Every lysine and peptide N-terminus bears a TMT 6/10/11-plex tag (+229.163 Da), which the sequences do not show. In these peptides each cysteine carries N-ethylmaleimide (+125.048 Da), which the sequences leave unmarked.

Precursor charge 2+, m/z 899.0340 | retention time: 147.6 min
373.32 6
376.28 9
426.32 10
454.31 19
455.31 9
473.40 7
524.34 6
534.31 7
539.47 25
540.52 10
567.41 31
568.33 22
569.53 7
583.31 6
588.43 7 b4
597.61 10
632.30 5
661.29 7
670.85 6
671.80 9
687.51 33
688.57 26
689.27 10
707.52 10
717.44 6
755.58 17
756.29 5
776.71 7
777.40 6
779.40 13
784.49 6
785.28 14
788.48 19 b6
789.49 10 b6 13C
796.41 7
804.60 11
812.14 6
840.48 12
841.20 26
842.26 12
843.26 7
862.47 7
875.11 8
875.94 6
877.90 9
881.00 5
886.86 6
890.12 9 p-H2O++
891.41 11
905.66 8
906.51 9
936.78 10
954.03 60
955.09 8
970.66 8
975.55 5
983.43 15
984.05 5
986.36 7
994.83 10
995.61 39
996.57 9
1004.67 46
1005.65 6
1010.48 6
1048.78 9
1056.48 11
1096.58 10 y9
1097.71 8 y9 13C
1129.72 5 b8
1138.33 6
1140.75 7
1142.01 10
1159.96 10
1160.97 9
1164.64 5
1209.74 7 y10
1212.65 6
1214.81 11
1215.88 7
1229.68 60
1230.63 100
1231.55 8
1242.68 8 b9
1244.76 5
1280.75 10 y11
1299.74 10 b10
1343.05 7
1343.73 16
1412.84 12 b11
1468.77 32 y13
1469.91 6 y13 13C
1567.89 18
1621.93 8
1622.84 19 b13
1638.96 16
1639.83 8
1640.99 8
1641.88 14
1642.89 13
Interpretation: VSTALSCLLGLPLR, good, 90%
Formula: C78[13C]4H142N19[15N]O22S
Error: +5.7 ppm
Bonds covered: 10 of 13
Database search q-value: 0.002
Species: Mus musculus

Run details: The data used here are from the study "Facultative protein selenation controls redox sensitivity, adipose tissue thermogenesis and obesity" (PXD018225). The origin of the sample is Mus musculus. The protease used was trypsin. For these measurements the instrument was LTQ Orbitrap Velos and fragmentation was done by CID. Expect fragment mass errors of up to 0.5 m/z.